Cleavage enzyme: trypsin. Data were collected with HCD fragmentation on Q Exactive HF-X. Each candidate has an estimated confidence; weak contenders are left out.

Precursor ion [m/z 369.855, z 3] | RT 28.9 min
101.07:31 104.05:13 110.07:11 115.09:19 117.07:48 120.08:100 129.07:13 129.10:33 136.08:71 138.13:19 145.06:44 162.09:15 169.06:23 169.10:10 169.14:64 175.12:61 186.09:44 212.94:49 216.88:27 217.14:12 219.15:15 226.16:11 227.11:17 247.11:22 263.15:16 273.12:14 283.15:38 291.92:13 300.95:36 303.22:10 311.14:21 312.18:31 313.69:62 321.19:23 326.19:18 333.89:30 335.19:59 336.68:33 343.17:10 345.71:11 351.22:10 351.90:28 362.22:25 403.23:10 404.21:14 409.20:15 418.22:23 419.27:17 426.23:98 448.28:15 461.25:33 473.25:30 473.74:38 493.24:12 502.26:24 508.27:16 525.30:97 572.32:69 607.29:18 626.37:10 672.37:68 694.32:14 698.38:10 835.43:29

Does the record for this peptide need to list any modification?
Negative.

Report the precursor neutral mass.
1106.543 Da, calculated as (m/z − 1.00728) × 3.

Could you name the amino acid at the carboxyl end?
Arginine (R)

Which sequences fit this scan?
1. SGQYFVNHR (confidence 0.99)

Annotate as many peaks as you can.
y1 175.12; y2 312.18; y3 426.23; y4 525.30; y4 2+ 263.15; y5 672.37; y5 2+ 336.68; y6 835.43; y6 2+ 418.22; b2 145.06; b3 273.12; y3-NH3 409.20; y4-NH3 508.27; y7-NH3 2+ 473.74; a2 117.07; internal GQ 186.09; internal YF-CO 283.15; internal YF 311.14; immonium Q 101.07; immonium H 110.07; immonium F 120.08; immonium Y 136.08